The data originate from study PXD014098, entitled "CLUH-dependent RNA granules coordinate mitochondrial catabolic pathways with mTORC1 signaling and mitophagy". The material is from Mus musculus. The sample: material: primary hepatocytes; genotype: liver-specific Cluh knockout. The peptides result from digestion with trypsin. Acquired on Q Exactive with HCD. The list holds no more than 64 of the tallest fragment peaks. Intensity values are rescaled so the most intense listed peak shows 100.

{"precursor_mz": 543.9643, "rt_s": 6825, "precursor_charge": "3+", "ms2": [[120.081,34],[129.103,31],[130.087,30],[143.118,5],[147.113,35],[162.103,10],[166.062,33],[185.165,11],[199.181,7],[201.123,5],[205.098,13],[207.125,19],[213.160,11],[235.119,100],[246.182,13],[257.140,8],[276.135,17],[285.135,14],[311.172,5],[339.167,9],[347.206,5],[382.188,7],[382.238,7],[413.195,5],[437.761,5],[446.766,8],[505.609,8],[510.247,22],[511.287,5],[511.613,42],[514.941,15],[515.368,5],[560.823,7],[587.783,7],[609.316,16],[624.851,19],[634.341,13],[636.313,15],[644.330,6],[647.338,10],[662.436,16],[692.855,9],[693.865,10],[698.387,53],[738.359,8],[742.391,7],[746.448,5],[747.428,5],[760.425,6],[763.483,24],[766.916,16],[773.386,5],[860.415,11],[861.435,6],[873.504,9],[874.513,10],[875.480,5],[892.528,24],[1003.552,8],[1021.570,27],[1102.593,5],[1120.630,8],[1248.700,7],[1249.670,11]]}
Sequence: PHFGAVEETFRIVK, 0.99
Molecular formula: C76H116N20O20
Calculated mass: 1628.8675 Da
Explained intensity: 76%
Protein match: Hydroxysteroid dehydrogenase-like protein 2 (Hsdl2, Q2TPA8)
Position in protein: 377-390
Species: Mus musculus
Order not shown by the fragments: G4-A5
Peak assignments:
- b2, 235.119
- y12^2, 698.387
- y13^3, 511.613
- y1, 147.113
- imm. F, 120.081
- y1-H2O, 129.103
- y1-NH3, 130.087
- y8, 1021.570
- y6, 763.483
- y7, 892.528
- b5, 510.247
- a2, 207.125
- y11^2, 624.851
- int. FGA, 276.135
- b6, 609.316
- y5, 662.436
- y13^2, 766.916
- b11^2, 636.313
- int. HF, 285.135
- int. FG, 205.098
- y2, 246.182
- int. IV-CO, 185.165
- int. IV, 213.160
- y7-H2O, 874.513
- b12^2, 692.855
- int. HF-CO, 257.140
- y9, 1120.630
- y7^2, 446.766
- b7, 738.359
- y8-H2O, 1003.552
- b13^2, 742.391
- y9^2, 560.823
- y11, 1248.700
- b3, 382.188
- y4, 515.368
- int. HFGA, 413.195
- y7-H2O^2, 437.761
- y8^2, 511.287